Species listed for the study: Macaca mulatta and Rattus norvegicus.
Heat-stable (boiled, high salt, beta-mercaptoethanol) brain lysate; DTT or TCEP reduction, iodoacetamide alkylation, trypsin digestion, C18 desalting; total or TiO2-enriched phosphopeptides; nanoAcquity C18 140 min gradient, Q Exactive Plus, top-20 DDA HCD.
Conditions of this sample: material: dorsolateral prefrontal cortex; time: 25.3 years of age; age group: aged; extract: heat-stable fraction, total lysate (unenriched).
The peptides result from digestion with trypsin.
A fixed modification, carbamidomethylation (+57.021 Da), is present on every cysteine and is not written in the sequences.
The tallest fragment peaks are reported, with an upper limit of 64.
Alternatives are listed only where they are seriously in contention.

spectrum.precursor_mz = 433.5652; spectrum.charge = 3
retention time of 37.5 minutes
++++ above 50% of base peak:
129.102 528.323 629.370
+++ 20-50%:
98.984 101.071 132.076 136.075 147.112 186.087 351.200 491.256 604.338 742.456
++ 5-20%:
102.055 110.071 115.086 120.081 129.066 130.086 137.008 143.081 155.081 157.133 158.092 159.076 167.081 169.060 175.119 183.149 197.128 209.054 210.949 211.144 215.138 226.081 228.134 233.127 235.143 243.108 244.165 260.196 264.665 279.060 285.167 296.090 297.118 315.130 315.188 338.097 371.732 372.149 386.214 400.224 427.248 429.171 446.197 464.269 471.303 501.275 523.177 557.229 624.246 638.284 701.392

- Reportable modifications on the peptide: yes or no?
  Nope.

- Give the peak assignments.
  147.112 -> y1 +K, 244.165 -> y2 +P, 471.303 -> y4 +AR, 528.323 -> y5 +G, 264.665 -> y5++, 629.370 -> y6 +T, 315.188 -> y6++, 742.456 -> y7 +I, 371.732 -> y7++, 464.269 -> y9++ +GQ, 243.108 -> b2 +NQ, 372.149 -> b3 +E, 429.171 -> b4 +G, 557.229 -> b5 +Q, 129.102 -> y1-H2O, 130.086 -> y1-NH3, 427.248 -> y8-NH3++, 226.081 -> b2-NH3, 285.167 -> GAR internal, 297.118 -> QEG-H2O internal, 315.130 -> QEG internal, 386.214 -> TGAR internal, 101.071 -> imm(Q), 102.055 -> imm(E)

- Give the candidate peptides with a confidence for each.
  NQEGQITGARPK
Chance of being right: 99%

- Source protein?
  BTB/POZ domain-containing protein 8 (C1H1orf146, A0A5F8A6B3, Macaca mulatta), residues 854 to 865 (not unique: other genes encoding it, 2).

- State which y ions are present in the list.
  y1, y2, y4, y5, y6, y7 and y9.